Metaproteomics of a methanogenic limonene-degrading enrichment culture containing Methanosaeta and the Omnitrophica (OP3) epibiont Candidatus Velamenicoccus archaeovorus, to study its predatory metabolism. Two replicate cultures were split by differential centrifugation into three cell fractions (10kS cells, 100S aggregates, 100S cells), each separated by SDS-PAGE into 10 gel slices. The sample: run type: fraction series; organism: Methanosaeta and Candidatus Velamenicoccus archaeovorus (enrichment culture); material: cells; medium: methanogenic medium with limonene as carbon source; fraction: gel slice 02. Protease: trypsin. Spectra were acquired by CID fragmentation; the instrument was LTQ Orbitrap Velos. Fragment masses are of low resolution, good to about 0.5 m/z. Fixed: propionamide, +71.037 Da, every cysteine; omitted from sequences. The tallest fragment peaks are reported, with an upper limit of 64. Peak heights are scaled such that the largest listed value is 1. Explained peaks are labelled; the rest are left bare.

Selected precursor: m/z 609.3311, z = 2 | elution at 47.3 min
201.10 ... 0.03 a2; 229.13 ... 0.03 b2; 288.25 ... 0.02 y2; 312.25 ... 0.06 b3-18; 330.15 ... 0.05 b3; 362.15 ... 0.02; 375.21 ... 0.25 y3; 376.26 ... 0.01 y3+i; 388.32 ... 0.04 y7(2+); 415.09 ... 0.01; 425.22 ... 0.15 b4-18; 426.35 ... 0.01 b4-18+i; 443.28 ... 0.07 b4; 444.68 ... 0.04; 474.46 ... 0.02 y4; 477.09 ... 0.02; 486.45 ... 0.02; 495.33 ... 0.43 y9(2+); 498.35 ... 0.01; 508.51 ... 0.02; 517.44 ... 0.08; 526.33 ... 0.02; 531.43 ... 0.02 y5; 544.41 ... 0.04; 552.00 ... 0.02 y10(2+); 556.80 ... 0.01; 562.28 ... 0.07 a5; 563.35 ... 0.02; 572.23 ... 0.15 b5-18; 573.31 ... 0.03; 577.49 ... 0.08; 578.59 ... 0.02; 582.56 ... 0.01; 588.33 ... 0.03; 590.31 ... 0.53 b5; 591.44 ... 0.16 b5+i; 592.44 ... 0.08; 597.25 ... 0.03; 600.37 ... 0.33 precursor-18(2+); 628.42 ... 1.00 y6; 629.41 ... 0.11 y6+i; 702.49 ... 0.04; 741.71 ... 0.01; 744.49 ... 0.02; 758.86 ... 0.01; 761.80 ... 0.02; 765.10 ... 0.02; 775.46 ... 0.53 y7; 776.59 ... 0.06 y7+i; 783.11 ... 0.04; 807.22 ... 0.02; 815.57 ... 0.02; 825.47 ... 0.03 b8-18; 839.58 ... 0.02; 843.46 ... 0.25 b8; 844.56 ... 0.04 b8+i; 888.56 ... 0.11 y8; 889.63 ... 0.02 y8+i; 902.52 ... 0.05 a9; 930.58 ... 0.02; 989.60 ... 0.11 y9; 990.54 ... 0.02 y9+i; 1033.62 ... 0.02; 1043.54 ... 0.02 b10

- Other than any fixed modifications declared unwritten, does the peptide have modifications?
  The answer is yes: oxidation on M5.

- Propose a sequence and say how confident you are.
    DITLM[+15.9949]PGVSIR 0.99

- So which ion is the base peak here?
  m/z 628.42 is labelled y6, which refers to the last 6 residues (PGVSIR), charge 1+.

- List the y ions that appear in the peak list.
  y2, y3, y4, y5, y6, y7, y8, y9 and y10.

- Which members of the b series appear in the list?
  b2, b3, b4, b5, b8 and b10.